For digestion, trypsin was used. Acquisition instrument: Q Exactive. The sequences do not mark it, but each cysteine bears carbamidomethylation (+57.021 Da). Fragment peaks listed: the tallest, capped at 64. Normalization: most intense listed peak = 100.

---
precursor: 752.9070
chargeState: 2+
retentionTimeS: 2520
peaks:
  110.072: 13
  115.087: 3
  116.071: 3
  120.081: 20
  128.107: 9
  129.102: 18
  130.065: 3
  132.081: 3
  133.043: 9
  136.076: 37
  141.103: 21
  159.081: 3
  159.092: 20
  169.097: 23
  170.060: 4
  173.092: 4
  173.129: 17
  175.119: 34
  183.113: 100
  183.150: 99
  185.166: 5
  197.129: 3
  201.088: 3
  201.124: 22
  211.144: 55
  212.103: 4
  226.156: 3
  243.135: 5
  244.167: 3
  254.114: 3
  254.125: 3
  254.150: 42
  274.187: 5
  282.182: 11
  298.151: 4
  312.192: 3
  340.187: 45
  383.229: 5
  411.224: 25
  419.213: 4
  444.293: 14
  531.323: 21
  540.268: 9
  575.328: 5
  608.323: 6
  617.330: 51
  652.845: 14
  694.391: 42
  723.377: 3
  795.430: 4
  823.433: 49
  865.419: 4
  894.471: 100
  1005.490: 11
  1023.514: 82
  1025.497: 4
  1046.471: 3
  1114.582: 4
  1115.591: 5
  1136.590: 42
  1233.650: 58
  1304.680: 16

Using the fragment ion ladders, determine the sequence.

Precursor m/z = 752.9070, charge = 2+, neutral mass = 1503.799 Da.

y ions, from the C-terminus, starting at water plus a proton (19.018):
y1 175.119: +156.101 = R
y2 274.187: +99.068 = V
y4 444.293: +170.106 = tentatively A + V, or G + L/I, order unknown
y5 531.323: +87.030 = S
y6 694.391: +163.068 = Y
y7 823.433: +129.042 = E
y8 894.471: +71.038 = A
y9 1023.514: +129.043 = E
y10 1136.590: +113.076 = L/I
y11 1233.650: +97.060 = P
y12 1304.680: +71.030 = A
What remains between the final y ion and the whole peptide (MH+)? 200.13 = tentatively L/I + S, or T + V, order unknown

Together the steps give [200.13 Da]APLEAEYS[170.106 Da]VR, with each open stretch written as its mass. Any L could be I.

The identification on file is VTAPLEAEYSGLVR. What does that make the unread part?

The gap of 200.13 is VT, calculated 200.116.
The gap of 170.106 is GL, calculated 170.106.
Total: 1503.793 Da calculated, 1503.799 Da from the precursor.

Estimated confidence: 99%
What each peak is:
y1	175.119
y2	274.187
y4	444.293
y5	531.323
y6	694.391
y7	823.433
y8	894.471
y9	1023.514
y10	1136.590
y11	1233.650
y11^2+	617.330
y12	1304.680
y12^2+	652.845
b2	201.124
y9-H2O	1005.490
y11-H2O^2+	608.323
b2-H2O	183.113
b3-H2O	254.150
a2	173.129
a3	244.167
int. AP-CO	141.103
int. AP	169.097
int. TA	173.092
int. PL-CO	183.150
int. EA	201.088
int. PL	211.144
int. LE	243.135
int. APL	282.182
int. PLE	340.187
int. TAPL	383.229
int. APLE	411.224
int. PLEAE	540.268
immonium Y	136.076